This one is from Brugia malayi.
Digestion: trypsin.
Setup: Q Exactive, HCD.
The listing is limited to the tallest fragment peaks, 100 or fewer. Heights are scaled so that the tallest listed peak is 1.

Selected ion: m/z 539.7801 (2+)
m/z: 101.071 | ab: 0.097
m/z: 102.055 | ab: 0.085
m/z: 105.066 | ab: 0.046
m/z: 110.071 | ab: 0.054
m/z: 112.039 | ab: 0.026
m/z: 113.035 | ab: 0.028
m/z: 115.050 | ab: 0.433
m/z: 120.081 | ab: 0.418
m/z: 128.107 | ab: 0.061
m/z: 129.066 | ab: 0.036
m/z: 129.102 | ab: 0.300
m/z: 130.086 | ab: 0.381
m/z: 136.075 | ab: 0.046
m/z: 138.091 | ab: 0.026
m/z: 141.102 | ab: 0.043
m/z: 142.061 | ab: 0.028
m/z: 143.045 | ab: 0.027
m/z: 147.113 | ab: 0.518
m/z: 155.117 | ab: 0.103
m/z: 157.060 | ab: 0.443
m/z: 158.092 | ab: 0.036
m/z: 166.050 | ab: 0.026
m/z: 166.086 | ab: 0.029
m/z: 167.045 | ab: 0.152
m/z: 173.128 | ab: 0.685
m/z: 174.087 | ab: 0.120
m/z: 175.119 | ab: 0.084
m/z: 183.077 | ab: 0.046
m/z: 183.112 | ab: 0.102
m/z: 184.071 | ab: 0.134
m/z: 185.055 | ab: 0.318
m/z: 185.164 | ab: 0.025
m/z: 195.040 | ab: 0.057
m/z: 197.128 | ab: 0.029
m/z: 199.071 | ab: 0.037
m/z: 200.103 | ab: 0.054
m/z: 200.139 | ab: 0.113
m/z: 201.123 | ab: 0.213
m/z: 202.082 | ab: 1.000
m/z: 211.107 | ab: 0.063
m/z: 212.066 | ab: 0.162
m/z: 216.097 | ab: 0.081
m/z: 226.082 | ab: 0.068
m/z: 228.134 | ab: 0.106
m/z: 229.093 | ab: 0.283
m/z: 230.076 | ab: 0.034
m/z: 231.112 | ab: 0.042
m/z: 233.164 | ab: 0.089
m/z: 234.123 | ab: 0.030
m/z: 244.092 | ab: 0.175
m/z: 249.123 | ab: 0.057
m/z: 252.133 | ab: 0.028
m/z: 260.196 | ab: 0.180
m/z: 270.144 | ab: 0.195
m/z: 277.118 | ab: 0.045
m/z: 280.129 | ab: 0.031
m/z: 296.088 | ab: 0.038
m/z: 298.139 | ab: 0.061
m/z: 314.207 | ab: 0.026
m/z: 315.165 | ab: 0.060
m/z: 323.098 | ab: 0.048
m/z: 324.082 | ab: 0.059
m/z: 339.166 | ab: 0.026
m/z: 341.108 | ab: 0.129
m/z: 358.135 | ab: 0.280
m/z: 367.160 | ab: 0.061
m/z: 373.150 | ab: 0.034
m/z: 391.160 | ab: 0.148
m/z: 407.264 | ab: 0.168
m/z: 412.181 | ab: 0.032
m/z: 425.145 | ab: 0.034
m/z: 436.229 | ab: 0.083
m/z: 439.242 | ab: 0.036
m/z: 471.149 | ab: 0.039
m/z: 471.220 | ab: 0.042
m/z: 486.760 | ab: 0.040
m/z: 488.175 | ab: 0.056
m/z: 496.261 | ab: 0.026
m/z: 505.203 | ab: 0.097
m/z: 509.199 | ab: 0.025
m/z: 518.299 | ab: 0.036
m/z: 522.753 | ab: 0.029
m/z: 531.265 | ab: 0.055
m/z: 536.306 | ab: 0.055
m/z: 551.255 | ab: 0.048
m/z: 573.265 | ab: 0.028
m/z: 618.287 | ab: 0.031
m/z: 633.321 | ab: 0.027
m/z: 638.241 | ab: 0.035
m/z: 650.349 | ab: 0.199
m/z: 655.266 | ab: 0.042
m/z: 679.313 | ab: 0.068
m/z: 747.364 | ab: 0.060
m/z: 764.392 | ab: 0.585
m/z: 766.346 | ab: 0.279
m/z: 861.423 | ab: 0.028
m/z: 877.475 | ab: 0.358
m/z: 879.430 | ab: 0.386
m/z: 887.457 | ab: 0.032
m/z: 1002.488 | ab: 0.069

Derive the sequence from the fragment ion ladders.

Converting the precursor at m/z 539.7801 (2+) to neutral mass gives 1077.546 Da.

y ladder as read from the C-terminus, with water plus a proton (19.018) as the base:
y1 147.113: +128.095 = K
y2 260.196: +113.083 = L/I
y3 407.264: +147.068 = F
y4 536.306: +129.042 = E
y5 650.349: +114.043 = N
y6 764.392: +114.043 = N
y7 877.475: +113.083 = L/I
From the last y ion to the intact peptide (MH+): 201.08 = a gap that fits N + S (order open)

b ladder, starting at 1.007 for a proton, read from the N-terminus:
b2 202.082: +201.075 = a gap that fits N + S (order open)
b3 315.165: +113.083 = L/I

That gives (201.075 Da)LNNEFLK; these steps do not settle the rest. L stands for leucine or isoleucine, which have the same mass.

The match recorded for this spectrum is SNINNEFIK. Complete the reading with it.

201.075 Da is SN, whose residues add up to 201.075.
Total: 1077.545 Da calculated, 1077.546 Da from the precursor.

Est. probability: 99%
Peak identities: 147.113 y1, 260.196 y2, 407.264 y3, 536.306 y4, 650.349 y5, 764.392 y6, 877.475 y7, 439.242 y7²⁺, 496.261 y8²⁺, 202.082 b2, 315.165 b3, 129.102 y1-H2O, 130.086 y1-NH3, 518.299 y4-H2O, 633.321 y5-NH3, 747.364 y6-NH3, 184.071 b2-H2O, 185.055 b2-NH3, 298.139 b3-NH3, 412.181 b4-NH3, 655.266 b6-NH3, 174.087 a2, 531.265 parent-NH3²⁺, 358.135 internal-NNE, 373.150 internal-NEF-H2O, 391.160 internal-NEF, 471.220 internal-INNE, 505.203 internal-NNEF, 102.055 E immonium, 120.081 F immonium